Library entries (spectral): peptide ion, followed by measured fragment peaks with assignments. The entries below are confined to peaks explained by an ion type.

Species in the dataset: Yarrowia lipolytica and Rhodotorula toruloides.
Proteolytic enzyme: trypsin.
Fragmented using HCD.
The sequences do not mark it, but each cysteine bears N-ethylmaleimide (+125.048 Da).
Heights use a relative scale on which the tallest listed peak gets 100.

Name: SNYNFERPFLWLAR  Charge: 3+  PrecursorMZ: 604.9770
120.081	1	Imm-F
136.075	9	Imm-Y
159.092	3	Imm-W
174.087	3	a2
175.119	4	y1
185.055	5	b2-17
202.082	25	b2
246.156	2	y2
250.119	2	NY-28 internal
264.650	2	y4-17^2
273.163	1	y4^2
278.114	3	NY internal
348.120	2	b3-17
359.240	5	y3
365.146	3	b3
451.767	1	y7^2
462.162	3	b4-17
529.817	12	y8^2
537.953	1	y12^3
545.320	12	y4
585.334	1	y9-18^2
594.339	20	y9^2
598.975	1	prec-18^3
599.307	5	prec-17^3
609.233	1	b5-17
658.404	4	y5
667.873	47	y10^2
716.381	6	y11-17^2
724.894	68	y11^2
797.913	4	y12-17^2
805.470	2	y6
806.425	100	y12^2
854.934	2	y13-17^2
863.448	6	y13^2
902.524	9	y7
1138.492	1	b9-17
1251.579	1	b10-17
Confidence: firm, 99%

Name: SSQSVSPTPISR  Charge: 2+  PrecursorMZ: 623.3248
147.076	2	a2
157.059	2	b2-18
175.071	3	b2
175.118	4	y1
198.087	3	SQ-18 internal
216.097	5	SQ internal
285.119	7	b3-18
303.128	5	b3
372.150	16	b4-18
390.161	8	b4
461.234	5	a5
471.220	15	b5-18
472.287	8	y4
489.235	2	b5
527.286	9	y10-18^2
576.264	3	b6
614.319	5	prec-18^2
670.388	46	y6
757.419	100	y7
856.487	22	y8
943.519	40	y9
Confidence: firm, 99%

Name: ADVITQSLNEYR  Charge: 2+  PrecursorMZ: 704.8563
175.119	16	y1
215.138	6	IT internal
286.141	36	b3
338.182	11	y2
399.223	12	b4
581.271	13	y4
694.351	8	y5
695.847	12	prec-18^2
715.368	7	b7
781.388	43	y6
892.414	8	y7-17
909.449	39	y7
1010.496	100	y8
1123.578	30	y9
Confidence: firm, 99%